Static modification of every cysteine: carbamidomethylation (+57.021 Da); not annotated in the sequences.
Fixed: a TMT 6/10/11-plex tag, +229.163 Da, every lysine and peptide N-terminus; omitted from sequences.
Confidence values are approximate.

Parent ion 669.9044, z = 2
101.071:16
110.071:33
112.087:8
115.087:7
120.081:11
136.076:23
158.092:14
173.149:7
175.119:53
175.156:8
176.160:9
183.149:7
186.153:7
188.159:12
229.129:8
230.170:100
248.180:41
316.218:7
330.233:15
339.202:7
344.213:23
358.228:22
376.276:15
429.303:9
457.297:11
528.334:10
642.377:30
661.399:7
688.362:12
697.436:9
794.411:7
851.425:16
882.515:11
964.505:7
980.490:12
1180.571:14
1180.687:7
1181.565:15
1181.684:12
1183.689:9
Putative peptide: NIANPIQLAR - 99%
Modifications: only the fixed ones | Elemental formula: C56[13C]4H104N17[15N]O16 | Monoisotopic mass: 1337.7982 Da | Explained intensity: 50% | Bonds covered: 5 of 9 | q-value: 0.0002 | Protein's organism: Oreochromis niloticus | Order not fixed by the main ion series: P5-A9
Ion assignments: [(101.071, "imm Q"), (112.087, "imm R-NH3"), (158.092, "y1-NH3+"), (175.119, "y1+"), (229.129, "y2-NH3+"), (230.170, "whole tag"), (316.218, "a1+"), (339.202, "internal PIQ"), (344.213, "b1+"), (429.303, "a2+"), (457.297, "b2+"), (528.334, "b3+"), (642.377, "b4+"), (661.399, "p-NH3++"), (697.436, "y6+"), (882.515, "y8+")]

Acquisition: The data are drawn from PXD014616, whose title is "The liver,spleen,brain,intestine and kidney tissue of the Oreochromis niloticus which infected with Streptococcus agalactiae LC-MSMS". Organism: Oreochromis niloticus niloticus. Protease: trypsin. Run on Q Exactive, fragmented with HCD.